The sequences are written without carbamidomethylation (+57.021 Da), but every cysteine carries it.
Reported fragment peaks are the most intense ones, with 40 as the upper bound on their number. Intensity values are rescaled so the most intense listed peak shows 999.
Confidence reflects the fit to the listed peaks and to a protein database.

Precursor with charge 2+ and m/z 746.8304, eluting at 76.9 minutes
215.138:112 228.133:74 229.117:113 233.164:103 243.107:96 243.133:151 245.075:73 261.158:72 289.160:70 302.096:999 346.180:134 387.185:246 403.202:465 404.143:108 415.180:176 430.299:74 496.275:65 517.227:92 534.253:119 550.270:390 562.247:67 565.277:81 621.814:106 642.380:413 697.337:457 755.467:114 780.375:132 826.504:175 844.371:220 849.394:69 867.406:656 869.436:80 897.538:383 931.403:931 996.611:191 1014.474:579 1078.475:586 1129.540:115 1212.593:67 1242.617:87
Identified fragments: 289.160 [y3 +GGR], 346.180 [y4 +G], 403.202 [y5 +G], 550.270 [y6 +F], 697.337 [y7 +F], 844.371 [y8 +M[+15.9949]], 931.403 [y9 +S], 1078.475 [y10 +F], 302.096 [b3 +GED], 415.180 [b4 +L], 562.247 [b5 +F], 780.375 [y8-CH4SO], 867.406 [y9-CH4SO], 1014.474 [y10-CH4SO], 387.185 [a4], 534.253 [a5], 229.117 [internal DL], 233.164 [internal LF-CO], 245.075 [internal ED], 261.158 [internal LF]
Call: GEDLFSM[+15.9949]FFGGGGR
Conf.: confident, 99%
Chemical formula: C66H93N17O21S; Theoretical neutral mass: 1491.6453 Da; Error: +0.7 ppm; Bonds covered: 9 of 13; Neutral mass: 1491.646 Da; Stretches of unproven order: G1-D3, G12-R14
Further peaks fit a co-eluting peptide: LEASQASTVQNLVAAIPDLAVK (3+), giving 243.133 [b2], 430.299 [y4], 642.380 [y6], 897.538 [y9], 1129.540 [b11], 1242.617 [b12]

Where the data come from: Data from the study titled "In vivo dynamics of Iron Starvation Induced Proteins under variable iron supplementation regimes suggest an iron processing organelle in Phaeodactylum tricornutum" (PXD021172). Origin (species): Phaeodactylum tricornutum. Recorded for this sample: material: cells. Proteins were cut into peptides with trypsin. For these measurements the instrument was Q Exactive Plus.